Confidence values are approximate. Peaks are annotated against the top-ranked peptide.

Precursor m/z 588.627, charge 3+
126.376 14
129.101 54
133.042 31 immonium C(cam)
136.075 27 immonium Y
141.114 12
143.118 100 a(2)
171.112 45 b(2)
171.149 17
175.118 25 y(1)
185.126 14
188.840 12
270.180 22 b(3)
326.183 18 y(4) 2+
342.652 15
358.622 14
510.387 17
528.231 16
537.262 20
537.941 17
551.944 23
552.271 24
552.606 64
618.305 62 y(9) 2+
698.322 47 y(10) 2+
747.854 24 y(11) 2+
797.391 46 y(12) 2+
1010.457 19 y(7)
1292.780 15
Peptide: AVVVC[+57.0215]PKDEDYK[+57.0215]QR
Conf.: 35%
Runners-up: AVVVC[+57.0215]PKDE[+57.0215]DYKQR 15%; AVVVC[+57.0215]PKDED[+57.0215]YKQR 10%; AVVVC[+57.0215]PKD[+57.0215]EDYKQR 10%
Same sequence; the site is what is uncertain.
Neutral mass: 1762.859 Da

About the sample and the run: Sample organism: Mus musculus. Conditions of this sample: strain: C57BL/6; material: forebrain; time: postnatal day 0; genotype: wild type; treatment: Ythdf2 antibody pull-down; extract: co-immunoprecipitation, in-gel digest. Cleaved with trypsin. Instrument: Q Exactive Plus (fragmentation by HCD).